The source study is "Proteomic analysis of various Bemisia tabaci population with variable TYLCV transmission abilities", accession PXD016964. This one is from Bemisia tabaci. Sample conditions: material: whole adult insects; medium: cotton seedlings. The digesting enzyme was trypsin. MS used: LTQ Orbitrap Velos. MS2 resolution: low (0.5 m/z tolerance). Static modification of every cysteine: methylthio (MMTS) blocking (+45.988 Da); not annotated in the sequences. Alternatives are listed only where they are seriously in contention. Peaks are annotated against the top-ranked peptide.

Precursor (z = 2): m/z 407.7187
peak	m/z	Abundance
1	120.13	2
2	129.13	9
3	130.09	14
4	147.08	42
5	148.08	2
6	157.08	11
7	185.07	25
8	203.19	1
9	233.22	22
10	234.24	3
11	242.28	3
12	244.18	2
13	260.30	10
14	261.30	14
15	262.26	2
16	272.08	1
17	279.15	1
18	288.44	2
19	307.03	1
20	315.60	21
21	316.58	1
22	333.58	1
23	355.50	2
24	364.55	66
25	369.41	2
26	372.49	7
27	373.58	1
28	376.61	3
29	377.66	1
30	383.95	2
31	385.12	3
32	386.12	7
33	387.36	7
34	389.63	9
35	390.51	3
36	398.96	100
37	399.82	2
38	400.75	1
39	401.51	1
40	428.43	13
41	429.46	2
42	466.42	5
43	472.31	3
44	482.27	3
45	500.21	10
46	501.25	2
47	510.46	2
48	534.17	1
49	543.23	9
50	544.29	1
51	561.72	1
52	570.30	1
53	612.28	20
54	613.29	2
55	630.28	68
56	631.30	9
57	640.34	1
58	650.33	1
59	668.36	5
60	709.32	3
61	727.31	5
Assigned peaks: 147.08 (y1) | 428.43 (y4) | 543.23 (y5) | 630.28 (y6) | 315.60 (y6^2) | 727.31 (y7) | 364.55 (y7^2) | 185.07 (b2) | 500.21 (b5) | 668.36 (b7) | 129.13 (y1-H2O) | 130.09 (y1-NH3) | 612.28 (y6-H2O) | 709.32 (y7-H2O) | 482.27 (b5-H2O) | 157.08 (a2) | 472.31 (a5) | 398.96 (parent-H2O^2) | 429.46 (y4+i) | 501.25 (b5+i) | 544.29 (y5+i) | 631.30 (y6+i)
Best match: SPSDIPAK (firm, 99%)
Modifications: none
Theoretical neutral mass: 813.4232 Da
Bonds covered: 6 of 7
Residues the ladder does not order: P6-A7